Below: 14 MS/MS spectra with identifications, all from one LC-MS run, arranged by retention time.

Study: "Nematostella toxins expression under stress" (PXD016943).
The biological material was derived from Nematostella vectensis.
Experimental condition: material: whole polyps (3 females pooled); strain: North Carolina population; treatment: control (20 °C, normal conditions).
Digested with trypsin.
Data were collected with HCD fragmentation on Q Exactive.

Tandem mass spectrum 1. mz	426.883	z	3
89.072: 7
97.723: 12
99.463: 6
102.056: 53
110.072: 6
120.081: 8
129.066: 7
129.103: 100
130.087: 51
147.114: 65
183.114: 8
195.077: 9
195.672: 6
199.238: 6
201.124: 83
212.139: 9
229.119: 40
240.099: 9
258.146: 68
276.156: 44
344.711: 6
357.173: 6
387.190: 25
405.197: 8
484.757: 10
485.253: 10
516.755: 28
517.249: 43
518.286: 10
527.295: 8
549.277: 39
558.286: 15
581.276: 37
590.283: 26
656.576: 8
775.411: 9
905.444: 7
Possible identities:
#1 VEQM(ox)KEIEEK (secure)
Theoretical neutral mass: 1277.6173 Da; Bond coverage: 8 of 9
Fragment assignments:
- 102.056: immonium E
- 129.103: y1-H2O
- 130.087: y1-NH3
- 147.114: y1
- 201.124: a2
- 229.119: b2
- 258.146: y2-H2O
- 276.156: y2
- 357.173: b3
- 387.190: y3-H2O
- 405.197: y3
- 516.755: y8-H2O++
- 517.249: y8-NH3++
- 518.286: y4
- 558.286: y9-CH4SO++
- 581.276: y9-H2O++
- 590.283: y9++
- 775.411: y6
- 905.444: y7-NH3

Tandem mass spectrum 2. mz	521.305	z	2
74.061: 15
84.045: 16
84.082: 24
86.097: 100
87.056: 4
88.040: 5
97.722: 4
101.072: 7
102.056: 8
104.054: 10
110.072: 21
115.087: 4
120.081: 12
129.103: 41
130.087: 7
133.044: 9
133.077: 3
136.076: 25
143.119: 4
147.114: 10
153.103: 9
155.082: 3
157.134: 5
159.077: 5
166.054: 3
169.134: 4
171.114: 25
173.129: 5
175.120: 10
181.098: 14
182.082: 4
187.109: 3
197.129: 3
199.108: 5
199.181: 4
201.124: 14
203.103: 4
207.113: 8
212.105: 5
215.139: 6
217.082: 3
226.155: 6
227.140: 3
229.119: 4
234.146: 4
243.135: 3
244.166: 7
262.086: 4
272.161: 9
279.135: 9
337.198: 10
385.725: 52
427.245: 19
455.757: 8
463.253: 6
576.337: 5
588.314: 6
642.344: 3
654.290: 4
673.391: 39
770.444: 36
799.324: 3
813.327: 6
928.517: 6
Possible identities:
#1 IGTPPITQSK (secure)
Theoretical neutral mass: 1040.5866 Da; Bond coverage: 8 of 9
Fragment assignments:
- 74.061: immonium T
- 84.045: immonium Q-NH3
- 84.082: immonium K-NH3
- 86.097: immonium L/I
- 101.072: immonium Q
- 129.103: y1-H2O
- 130.087: y1-NH3
- 143.119: a2
- 147.114: y1
- 153.103: b2-H2O
- 159.077: int. GT
- 171.114: b2
- 181.098: int. TP-H2O
- 197.129: int. IT-H2O
- 199.108: int. TP
- 215.139: int. IT
- 234.146: y2
- 244.166: a3
- 272.161: b3
- 337.198: y6++
- 385.725: y7++
- 427.245: y8-H2O++
- 455.757: y9-H2O++
- 463.253: y4
- 576.337: y5
- 673.391: y6
- 770.444: y7
- 928.517: y9

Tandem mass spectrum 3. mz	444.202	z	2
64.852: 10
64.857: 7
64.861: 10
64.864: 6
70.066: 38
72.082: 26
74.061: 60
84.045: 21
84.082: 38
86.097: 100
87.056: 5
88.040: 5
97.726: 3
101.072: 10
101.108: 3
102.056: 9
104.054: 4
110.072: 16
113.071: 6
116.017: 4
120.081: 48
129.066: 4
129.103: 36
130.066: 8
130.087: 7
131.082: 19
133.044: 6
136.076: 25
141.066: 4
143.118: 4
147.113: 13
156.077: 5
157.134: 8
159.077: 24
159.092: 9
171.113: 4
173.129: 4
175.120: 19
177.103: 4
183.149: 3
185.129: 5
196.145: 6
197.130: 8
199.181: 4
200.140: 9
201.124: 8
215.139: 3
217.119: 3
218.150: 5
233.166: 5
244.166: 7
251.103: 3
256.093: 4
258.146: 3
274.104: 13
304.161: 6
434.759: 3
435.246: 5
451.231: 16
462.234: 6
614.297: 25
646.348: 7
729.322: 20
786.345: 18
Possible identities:
#1 TGDYFER (secure)
Theoretical neutral mass: 886.3821 Da; Bond coverage: 6 of 6
Fragment assignments:
- 74.061: a1
- 84.045: immonium E-H2O
- 88.040: immonium D
- 102.056: immonium E
- 120.081: immonium F
- 131.082: a2
- 136.076: immonium Y
- 141.066: b2-H2O
- 159.077: b2
- 175.120: y1
- 256.093: b3-H2O
- 274.104: b3
- 304.161: y2
- 451.231: y3
- 614.297: y4
- 729.322: y5
- 786.345: y6

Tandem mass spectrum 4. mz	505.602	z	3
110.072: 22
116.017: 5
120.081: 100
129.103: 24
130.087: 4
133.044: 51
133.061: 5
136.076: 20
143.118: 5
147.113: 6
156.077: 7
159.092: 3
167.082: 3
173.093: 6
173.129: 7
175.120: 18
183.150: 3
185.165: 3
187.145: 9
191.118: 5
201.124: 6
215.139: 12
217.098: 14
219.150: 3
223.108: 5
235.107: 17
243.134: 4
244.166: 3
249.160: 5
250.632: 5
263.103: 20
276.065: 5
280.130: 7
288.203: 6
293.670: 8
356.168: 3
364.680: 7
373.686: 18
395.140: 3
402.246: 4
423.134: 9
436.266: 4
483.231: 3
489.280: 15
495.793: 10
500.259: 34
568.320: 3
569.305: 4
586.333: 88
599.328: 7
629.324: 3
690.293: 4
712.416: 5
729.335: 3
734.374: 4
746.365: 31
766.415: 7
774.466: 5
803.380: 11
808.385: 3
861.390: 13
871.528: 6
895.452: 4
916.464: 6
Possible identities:
#1 KTDDETLIVPNNR (probable)
Theoretical neutral mass: 1513.7736 Da; Bond coverage: 6 of 12
Fragment assignments:
- 173.093: b3++
- 175.120: y1
- 250.632: y4++
- 483.231: y4-NH3
- 500.259: y4
- 599.328: y5
- 690.293: b6
- 712.416: y6
- 803.380: b7
- 916.464: b8

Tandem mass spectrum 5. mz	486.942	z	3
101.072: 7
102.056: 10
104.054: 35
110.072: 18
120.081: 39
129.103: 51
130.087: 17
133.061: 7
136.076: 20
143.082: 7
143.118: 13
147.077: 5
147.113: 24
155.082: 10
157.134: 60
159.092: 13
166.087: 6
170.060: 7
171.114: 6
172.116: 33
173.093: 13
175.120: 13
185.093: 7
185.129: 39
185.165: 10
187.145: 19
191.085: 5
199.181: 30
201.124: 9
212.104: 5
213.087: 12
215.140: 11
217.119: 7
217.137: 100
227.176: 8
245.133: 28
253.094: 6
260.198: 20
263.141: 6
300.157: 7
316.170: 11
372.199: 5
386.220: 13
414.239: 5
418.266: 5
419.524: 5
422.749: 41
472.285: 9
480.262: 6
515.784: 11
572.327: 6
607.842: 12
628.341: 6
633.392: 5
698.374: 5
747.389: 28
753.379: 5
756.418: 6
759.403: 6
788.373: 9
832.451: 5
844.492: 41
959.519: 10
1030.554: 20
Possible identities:
#1 MLAIADPNSKGTIK (secure)
Theoretical neutral mass: 1457.7912 Da; Bond coverage: 9 of 13
Fragment assignments:
- 104.054: immonium M
- 129.103: y1-H2O
- 130.087: y1-NH3
- 147.113: y1
- 201.124: y4-NH3++
- 217.137: a2
- 245.133: b2
- 260.198: y2
- 300.157: int. IAD
- 316.170: b3
- 414.239: y8-NH3++
- 418.266: y4
- 422.749: y8++
- 480.262: y9++
- 515.784: y10++
- 572.327: y11++
- 607.842: y12++
- 633.392: y6
- 844.492: y8
- 959.519: y9
- 1030.554: y10

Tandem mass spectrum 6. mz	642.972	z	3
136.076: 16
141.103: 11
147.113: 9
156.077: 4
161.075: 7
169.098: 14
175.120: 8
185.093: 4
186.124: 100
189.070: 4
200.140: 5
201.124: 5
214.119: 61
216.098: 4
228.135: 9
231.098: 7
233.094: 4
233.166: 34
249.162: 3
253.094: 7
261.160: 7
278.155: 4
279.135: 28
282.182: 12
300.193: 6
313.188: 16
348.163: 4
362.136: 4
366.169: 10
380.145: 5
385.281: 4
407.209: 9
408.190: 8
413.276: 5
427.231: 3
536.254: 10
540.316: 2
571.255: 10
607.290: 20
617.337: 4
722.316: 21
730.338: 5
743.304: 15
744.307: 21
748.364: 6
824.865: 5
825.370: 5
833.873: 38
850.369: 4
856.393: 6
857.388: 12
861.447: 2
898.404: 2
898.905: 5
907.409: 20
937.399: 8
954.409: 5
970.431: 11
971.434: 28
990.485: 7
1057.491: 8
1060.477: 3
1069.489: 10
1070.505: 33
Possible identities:
#1 IFSDREIESQDAEMTR (secure)
Theoretical neutral mass: 1925.8789 Da; Bond coverage: 11 of 15
Fragment assignments:
- 175.120: y1
- 233.166: a2
- 261.160: b2
- 362.136: int. EMT
- 366.169: b6-NH3++
- 407.209: y3
- 536.254: y4
- 607.290: y5
- 722.316: y6
- 748.364: b6
- 824.865: y14-H2O++
- 825.370: y14-H2O++ isotope
- 833.873: y14++
- 850.369: y7
- 861.447: b7
- 898.404: y15-H2O++
- 898.905: y15-H2O++ isotope
- 907.409: y15++
- 937.399: y8
- 990.485: b8

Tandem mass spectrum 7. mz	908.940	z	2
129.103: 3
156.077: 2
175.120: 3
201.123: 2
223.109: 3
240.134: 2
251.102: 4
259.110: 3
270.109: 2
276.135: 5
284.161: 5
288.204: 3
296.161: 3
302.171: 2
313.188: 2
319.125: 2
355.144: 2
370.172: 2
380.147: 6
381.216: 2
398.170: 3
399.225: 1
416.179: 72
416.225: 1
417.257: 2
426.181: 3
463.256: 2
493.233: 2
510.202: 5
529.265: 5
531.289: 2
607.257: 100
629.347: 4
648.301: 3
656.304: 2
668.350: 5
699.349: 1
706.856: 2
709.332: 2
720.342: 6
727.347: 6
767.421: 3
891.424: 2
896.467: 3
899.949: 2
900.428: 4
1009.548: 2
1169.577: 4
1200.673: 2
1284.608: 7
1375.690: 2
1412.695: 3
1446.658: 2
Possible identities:
#1 (ac)-SFQKDC(cam)IEVHNELR (probable)
Theoretical neutral mass: 1815.8574 Da; Bond coverage: 10 of 13
Fragment assignments:
- 175.120: y1
- 259.110: b2-H2O
- 288.204: y2
- 531.289: y4
- 648.301: b5
- 668.350: y5
- 706.856: y11++
- 767.421: y6
- 896.467: y7
- 900.428: p-NH3++
- 1009.548: y8
- 1169.577: y9
- 1284.608: y10
- 1412.695: y11

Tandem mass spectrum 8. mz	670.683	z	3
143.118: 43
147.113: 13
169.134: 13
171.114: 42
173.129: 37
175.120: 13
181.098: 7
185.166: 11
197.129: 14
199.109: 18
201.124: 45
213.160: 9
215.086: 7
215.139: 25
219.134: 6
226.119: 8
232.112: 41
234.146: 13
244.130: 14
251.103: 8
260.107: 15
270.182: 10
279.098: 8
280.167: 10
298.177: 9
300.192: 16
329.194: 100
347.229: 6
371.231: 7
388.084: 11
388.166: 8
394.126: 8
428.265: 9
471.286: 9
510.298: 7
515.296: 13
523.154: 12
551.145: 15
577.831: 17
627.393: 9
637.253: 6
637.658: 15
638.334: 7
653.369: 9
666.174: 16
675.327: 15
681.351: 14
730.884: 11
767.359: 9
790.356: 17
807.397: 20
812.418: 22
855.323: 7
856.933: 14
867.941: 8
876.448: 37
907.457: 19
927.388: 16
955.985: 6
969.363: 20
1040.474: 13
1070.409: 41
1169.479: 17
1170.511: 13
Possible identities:
#1 VPTVSIDKTDGC(cam)QVYLSK (probable)
Theoretical neutral mass: 2009.0139 Da; Bond coverage: 8 of 17
Fragment assignments:
- 147.113: y1
- 169.134: a2
- 197.129: b2
- 234.146: y2
- 270.182: a3
- 280.167: b3-H2O
- 298.177: b3
- 347.229: y3
- 510.298: y4
- 637.658: y17+++
- 807.397: y14++
- 856.933: y15++
- 907.457: y16++
- 955.985: y17++

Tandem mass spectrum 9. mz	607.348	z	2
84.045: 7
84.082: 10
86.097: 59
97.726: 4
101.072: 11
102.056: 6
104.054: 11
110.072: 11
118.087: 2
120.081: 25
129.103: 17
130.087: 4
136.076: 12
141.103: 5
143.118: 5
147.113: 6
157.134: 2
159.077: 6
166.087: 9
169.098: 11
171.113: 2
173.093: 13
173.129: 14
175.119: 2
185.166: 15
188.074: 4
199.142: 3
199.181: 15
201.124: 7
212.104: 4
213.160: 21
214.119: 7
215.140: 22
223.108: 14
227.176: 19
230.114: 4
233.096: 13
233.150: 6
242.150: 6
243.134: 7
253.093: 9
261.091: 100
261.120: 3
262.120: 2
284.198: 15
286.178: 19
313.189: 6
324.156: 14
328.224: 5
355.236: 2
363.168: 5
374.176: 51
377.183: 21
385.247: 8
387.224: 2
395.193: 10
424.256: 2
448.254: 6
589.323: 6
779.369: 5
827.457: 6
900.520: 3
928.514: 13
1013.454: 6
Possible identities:
#1 RLETVVETPAV (probable)
Theoretical neutral mass: 1212.6714 Da; Bond coverage: 3 of 10
Fragment assignments:
- 84.045: immonium E-H2O
- 86.097: immonium L/I
- 102.056: immonium E
- 118.087: y1
- 171.113: y2-H2O
- 286.178: y3
- 387.224: y4
- 900.520: a8
- 928.514: b8

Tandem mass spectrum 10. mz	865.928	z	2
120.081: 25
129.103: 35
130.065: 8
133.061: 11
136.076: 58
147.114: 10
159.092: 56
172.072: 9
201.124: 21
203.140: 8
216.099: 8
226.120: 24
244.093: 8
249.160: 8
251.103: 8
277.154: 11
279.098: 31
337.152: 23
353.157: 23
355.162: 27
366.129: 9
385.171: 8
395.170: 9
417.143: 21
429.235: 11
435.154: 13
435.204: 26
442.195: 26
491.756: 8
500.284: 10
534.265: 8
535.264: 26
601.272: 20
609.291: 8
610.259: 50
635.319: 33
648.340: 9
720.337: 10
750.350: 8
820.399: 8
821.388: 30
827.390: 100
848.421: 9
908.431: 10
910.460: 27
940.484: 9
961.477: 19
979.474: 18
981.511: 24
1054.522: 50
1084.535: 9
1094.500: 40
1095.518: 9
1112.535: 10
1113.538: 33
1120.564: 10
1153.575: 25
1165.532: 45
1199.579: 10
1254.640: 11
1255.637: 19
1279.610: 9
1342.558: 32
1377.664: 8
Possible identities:
#1 ASGNFTVNIPDDEPVR (probable)
Theoretical neutral mass: 1729.8271 Da; Bond coverage: 6 of 15
Fragment assignments:
- 120.081: immonium F
- 216.099: b3
- 500.284: y4
- 827.390: y7
- 940.484: y8
- 1054.522: y9
- 1254.640: y11
Probably co-isolated: YDSSLADAC(cam)ISLC(cam)QK (2+, m/z 865.89): y1 147.114, b2 279.098, b3 366.129, y3 435.204, y5 635.319, y7 908.431, y8 979.474, y9 1094.500, y10 1165.532

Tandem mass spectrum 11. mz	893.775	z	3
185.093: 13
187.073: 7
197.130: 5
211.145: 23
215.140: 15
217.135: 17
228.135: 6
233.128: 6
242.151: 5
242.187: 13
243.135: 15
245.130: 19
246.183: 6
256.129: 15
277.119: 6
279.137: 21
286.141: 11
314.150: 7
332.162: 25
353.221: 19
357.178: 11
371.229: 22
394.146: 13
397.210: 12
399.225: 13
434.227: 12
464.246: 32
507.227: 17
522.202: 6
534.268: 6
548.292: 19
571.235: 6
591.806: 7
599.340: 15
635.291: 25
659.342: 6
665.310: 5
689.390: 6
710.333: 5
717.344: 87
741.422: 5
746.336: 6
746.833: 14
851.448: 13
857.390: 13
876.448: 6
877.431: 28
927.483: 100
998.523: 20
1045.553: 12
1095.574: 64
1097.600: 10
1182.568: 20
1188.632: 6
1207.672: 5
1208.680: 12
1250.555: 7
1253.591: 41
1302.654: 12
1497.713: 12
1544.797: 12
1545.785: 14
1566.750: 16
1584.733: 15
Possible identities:
#1 GEFESAVHPVEAPFSPAPLPADTADK (probable)
Theoretical neutral mass: 2678.2864 Da; Bond coverage: 9 of 25
Fragment assignments:
- 185.093: int. SP
- 187.073: b2
- 197.130: int. PV
- 211.145: int. PL
- 217.135: int. PF-CO
- 245.130: int. PF
- 256.129: int. SPA
- 277.119: int. EF
- 314.150: int. PFS-H2O
- 332.162: int. PFS
- 397.210: int. PVEA
- 434.227: y4
- 464.246: y9++
- 548.292: y11++
- 571.235: int. PADTAD
- 591.806: y12++
- 717.344: y7
- 857.390: b8
- 927.483: y9
- 998.523: y10
- 1095.574: y11
- 1253.591: b12
- 1302.654: y25-H2O++
- 1497.713: b14
- 1566.750: b15-H2O
- 1584.733: b15

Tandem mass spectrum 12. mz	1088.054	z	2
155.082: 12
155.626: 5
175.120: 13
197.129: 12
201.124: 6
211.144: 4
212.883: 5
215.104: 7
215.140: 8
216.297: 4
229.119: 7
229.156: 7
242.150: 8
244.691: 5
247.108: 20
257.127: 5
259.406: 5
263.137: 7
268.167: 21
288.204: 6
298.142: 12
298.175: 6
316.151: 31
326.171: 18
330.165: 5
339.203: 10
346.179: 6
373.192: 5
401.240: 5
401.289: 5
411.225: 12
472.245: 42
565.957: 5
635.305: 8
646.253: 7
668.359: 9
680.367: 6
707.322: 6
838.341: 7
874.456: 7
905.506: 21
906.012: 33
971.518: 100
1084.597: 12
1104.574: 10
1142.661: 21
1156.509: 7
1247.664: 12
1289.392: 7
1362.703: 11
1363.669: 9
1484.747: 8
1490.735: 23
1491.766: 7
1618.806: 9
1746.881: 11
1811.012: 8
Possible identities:
#1 VDTIQQQDYLPTEQDLLR (secure)
Theoretical neutral mass: 2174.0855 Da; Bond coverage: 13 of 17
Fragment assignments:
- 175.120: y1
- 215.104: b2
- 288.204: y2
- 298.142: b3-H2O
- 316.151: b3
- 330.165: int. DTI
- 401.289: y3
- 411.225: b4-H2O
- 874.456: y7
- 971.518: y8
- 1084.597: y9
- 1247.664: y10
- 1362.703: y11
- 1490.735: y12
- 1618.806: y13
- 1746.881: y14

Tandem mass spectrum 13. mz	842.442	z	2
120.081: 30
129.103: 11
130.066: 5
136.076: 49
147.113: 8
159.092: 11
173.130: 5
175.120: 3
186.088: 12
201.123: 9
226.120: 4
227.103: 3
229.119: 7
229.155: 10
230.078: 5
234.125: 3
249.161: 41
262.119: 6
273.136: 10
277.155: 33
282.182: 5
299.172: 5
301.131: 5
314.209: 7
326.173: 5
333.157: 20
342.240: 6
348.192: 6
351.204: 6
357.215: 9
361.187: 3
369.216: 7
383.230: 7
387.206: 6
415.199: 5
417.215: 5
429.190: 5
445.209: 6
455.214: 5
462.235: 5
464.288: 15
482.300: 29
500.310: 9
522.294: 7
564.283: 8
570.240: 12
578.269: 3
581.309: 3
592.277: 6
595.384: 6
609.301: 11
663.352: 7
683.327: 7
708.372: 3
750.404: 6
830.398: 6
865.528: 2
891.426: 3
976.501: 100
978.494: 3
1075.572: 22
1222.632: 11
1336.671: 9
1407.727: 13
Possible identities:
#1 YLANFVPEVEDLFK (secure)
Theoretical neutral mass: 1682.8556 Da; Bond coverage: 8 of 13
Fragment assignments:
- 120.081: immonium F
- 129.103: y1-H2O
- 136.076: immonium Y
- 147.113: y1
- 186.088: int. AN
- 201.123: int. EV-CO
- 227.103: int. PE
- 229.119: int. EV
- 234.125: int. NF-CO
- 249.161: a2
- 262.119: int. NF
- 277.155: b2
- 299.172: int. LAN
- 326.173: int. VPE
- 333.157: int. ANF
- 348.192: b3
- 361.187: int. NFV
- 445.209: b4-NH3
- 455.214: int. PEVE
- 462.235: b4
- 522.294: y4
- 570.240: int. PEVED
- 581.309: a5
- 592.277: b5-NH3
- 609.301: b5
- 683.327: int. PEVEDL
- 708.372: b6
- 750.404: y6
- 976.501: y8
- 1075.572: y9
- 1222.632: y10
- 1336.671: y11
- 1407.727: y12

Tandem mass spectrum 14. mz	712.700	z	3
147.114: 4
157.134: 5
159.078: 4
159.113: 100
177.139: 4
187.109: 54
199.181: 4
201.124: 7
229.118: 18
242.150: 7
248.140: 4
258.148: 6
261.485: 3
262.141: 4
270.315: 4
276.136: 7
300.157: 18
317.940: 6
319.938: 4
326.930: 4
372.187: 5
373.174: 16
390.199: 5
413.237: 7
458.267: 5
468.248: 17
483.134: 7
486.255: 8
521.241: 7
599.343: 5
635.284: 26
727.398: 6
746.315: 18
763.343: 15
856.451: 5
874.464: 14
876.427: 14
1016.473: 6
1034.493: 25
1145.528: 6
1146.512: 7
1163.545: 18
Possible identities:
#1 SVADLIQFVEGTLQNMQDK (secure)
Theoretical neutral mass: 2135.0569 Da; Bond coverage: 16 of 18
Fragment assignments:
- 147.114: y1
- 159.078: int. GT
- 159.113: a2
- 187.109: b2
- 201.124: int. DL-CO
- 229.118: int. DL
- 242.150: int. IQ
- 248.140: int. QF-CO
- 258.148: b3
- 262.141: y2
- 276.136: int. QF
- 300.157: int. ADL
- 372.187: y3-H2O
- 373.174: b4
- 390.199: y3
- 468.248: b5-H2O
- 486.255: b5
- 521.241: y4
- 599.343: b6
- 635.284: y5
- 727.398: b7
- 746.315: y6-NH3
- 763.343: y6
- 856.451: b8-H2O
- 874.464: b8
- 876.427: y7
- 1034.493: y9
- 1145.528: y10-H2O
- 1146.512: y10-NH3
- 1163.545: y10